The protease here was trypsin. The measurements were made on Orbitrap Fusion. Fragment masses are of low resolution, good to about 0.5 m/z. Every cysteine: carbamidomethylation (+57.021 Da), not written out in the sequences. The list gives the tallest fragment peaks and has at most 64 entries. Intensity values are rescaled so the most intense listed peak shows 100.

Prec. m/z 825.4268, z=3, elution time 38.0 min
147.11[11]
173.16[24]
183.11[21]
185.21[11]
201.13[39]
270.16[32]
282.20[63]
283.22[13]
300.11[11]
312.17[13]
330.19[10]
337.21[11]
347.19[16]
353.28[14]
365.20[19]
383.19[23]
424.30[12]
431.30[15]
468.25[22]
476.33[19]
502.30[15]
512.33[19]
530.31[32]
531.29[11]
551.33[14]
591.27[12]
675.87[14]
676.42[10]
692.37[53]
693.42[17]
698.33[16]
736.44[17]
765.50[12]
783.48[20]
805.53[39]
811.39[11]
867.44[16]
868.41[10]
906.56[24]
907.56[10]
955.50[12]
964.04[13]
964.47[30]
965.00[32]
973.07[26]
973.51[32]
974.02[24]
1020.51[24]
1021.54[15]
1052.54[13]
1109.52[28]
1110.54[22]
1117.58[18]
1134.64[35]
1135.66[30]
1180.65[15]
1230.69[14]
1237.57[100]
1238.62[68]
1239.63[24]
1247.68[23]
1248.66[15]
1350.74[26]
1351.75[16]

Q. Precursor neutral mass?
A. 2473.259 Da, obtained as 3 × (m/z − 1.00728).

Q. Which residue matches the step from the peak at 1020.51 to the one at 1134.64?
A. Observed 114.13, residue mass 114.04, matched to asparagine (N).

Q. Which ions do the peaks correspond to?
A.
147.11,y1
173.16,a2
183.11,b2-H2O
201.13,b2
270.16,b3-H2O
330.19,y3-NH3
347.19,y3
476.33,y4
502.30,a5
512.33,b5-H2O
530.31,b5
531.29,b5 isotope
591.27,y5
692.37,y6
693.42,y6 isotope
765.50,b8-H2O
783.48,b8
805.53,y7
906.56,y8
907.56,y8 isotope
964.04,y18-H2O++
973.07,y18++
1020.51,y9
1021.54,y9 isotope
1117.58,y10-NH3
1134.64,y10
1135.66,y10 isotope
1230.69,y11-NH3
1247.68,y11
1248.66,y11 isotope

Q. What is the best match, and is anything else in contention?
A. VTSIEPGVVDTELNNTITDESLK
Posterior probability: 0.99

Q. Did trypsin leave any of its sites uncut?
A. No missed sites.

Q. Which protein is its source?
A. Short-chain dehydrogenase/reductase SDR (Nmar_1786, A9A3Y2), residues 179 to 201.

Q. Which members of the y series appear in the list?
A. y1, y3, y4, y5, y6, y7, y8, y9, y10, y11 and y18.